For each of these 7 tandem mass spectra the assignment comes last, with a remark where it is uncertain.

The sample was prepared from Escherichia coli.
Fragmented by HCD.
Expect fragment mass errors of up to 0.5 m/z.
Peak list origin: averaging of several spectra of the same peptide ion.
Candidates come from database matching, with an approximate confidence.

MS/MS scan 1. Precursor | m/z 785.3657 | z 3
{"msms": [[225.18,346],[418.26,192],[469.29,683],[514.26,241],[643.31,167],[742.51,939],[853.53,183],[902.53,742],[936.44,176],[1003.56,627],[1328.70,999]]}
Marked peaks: y7 742.51, y8 +C(cam) 902.53, y9 +T 1003.56, b4 418.26, b5-NH3 514.26
Peptide: MTANLQPGEYDMTC(cam)GLLTNPK, probability 60%; else something else, probability 40%

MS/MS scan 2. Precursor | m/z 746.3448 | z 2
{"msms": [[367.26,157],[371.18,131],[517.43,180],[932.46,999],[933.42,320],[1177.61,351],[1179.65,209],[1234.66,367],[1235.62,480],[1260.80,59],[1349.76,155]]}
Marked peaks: y4 517.43, y8 932.46, y11 +GVF 1235.62, y12 +N 1349.76, y8 iso1 933.42
Peptide: AANGVFDDANVQN(deam)R, probability 65%; else AANGVFDDAN(deam)VQNR, probability 20%; else something else, probability 15%

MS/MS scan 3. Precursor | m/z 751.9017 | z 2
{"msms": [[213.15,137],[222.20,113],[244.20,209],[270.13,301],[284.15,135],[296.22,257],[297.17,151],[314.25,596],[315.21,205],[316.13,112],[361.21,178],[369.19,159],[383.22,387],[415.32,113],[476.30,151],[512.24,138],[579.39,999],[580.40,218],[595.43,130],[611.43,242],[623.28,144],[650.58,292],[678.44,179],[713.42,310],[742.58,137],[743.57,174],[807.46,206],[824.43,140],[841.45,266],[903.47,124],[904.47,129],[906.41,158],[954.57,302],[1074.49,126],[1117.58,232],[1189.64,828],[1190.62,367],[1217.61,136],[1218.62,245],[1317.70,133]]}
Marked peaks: y2 +GH 213.15, y3 +G 270.13, y4 +I 383.22, y6 +PV 579.39, y7 +V 678.44, y8 +E 807.46, y12 1189.64, y12++ 595.43, y13 +Q 1317.70, b3 +GKQ 314.25, y11-H2O 1074.49, y13-H2O++ 650.58, b3-H2O 296.22, y9 or b9-H2O 906.41, y6 iso1 580.40, y12 iso1 1190.62
Peptide: GKQPGEVEVPVIGGH, probability 99%
Modified residues: none
Chemical formula: C66H107N19O21
Share of listed intensity explained: 56%

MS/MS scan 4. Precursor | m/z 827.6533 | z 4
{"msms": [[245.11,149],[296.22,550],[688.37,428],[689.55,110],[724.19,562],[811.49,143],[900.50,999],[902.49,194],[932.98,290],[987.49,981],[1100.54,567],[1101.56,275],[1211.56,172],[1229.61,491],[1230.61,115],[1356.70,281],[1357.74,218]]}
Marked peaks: y6 688.37, y8 +PD 900.50, y9 +S 987.49, y10 +I 1100.54, y12 +QQ 1356.70, y24+++ 932.98, y11-NH3 1211.56, b3-H2O 296.22, y6 iso1 689.55, y10 iso1 1101.56, y12 iso1 1357.74
Peptide: LSLTPM(ox)GTQAHEWFQAHQQISPDLANSQR, probability 60%; else something else, probability 40%

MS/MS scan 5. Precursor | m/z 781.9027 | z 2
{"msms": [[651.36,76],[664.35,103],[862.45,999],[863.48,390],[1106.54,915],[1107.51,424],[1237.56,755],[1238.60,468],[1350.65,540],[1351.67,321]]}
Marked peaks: y6 664.35, y8 +PT 862.45, y10 +DE 1106.54, y11 +M 1237.56, y12 +I 1350.65, y8 iso1 863.48, y10 iso1 1107.51, y11 iso1 1238.60, y12 iso1 1351.67
Peptide: IVIMDEPTSSLTEK, probability 90%
Modified residues: none
Chemical formula: C67H115N15O25S
Share of listed intensity explained: 98%

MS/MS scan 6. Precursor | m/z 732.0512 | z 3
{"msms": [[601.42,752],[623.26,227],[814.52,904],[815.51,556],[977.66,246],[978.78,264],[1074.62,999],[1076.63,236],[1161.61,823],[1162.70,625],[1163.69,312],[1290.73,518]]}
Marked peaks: y5 601.42, y7 +VN 814.52, y8 +Y 977.66, y9 +P 1074.62, y10 +S 1161.61, y11 +E 1290.73, y7 iso1 815.51, y10 iso1 1162.70
Peptide: DGIFVEDKESPYVNLIVTR, probability 90%
Modified residues: none
Chemical formula: C99H156N24O32
Share of listed intensity explained: 84%

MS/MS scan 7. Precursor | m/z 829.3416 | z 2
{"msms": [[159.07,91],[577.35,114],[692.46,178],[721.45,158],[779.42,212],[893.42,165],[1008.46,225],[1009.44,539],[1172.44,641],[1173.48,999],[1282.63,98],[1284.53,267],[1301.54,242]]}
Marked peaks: y5 577.35, y6 +N(deam) 692.46, y7 +S 779.42, y9 +DD 1009.44, y10 +Y 1172.44, y11-H2O 1282.63
Peptide: GAAGTQYDDSN(deam)MGQNK, probability 75%; else GAAGTQYDDSNMGQN(deam)K, probability 10%